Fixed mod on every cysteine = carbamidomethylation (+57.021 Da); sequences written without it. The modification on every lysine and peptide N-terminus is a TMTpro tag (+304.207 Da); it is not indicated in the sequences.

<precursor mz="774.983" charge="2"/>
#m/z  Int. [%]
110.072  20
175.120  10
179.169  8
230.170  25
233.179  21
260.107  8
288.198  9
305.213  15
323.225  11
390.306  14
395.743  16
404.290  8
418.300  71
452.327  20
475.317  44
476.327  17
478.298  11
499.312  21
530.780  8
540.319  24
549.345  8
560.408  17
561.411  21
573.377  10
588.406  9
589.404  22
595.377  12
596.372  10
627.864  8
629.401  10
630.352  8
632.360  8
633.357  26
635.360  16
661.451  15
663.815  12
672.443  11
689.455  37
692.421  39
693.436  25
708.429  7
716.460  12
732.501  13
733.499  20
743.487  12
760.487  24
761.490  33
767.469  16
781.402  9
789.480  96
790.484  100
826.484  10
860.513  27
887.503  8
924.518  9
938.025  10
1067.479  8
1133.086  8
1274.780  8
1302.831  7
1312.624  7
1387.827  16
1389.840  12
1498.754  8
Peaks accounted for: y5 = 789.480, b1 = 418.300, b2 = 475.317, y4 = 692.421, b4 = 689.455, y6 = 860.513, b5 = 760.487, a3 = 560.408, cleaved tag = 305.213, a1 = 390.306, y3 = 595.377, b3 = 588.406
Call: LGLTAPPGSK 0.99
Bonds covered: 7 of 9
Protein match: Adapter SH3BGRL (SH3BGRL, O75368)
Protein positions: 95-104
Measured neutral mass: 1547.951 Da

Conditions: Sample from Homo sapiens. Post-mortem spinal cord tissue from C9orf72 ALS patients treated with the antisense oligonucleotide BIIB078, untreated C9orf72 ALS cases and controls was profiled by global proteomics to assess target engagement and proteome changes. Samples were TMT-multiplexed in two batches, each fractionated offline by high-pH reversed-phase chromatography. Sample conditions: run type: fraction series; material: spinal cord tissue; extract: high-pH reversed-phase peptide fraction; fraction: 28. Peptides were produced with trypsin as the protease. The instrument was Orbitrap Astral, and the fragmentation method was HCD.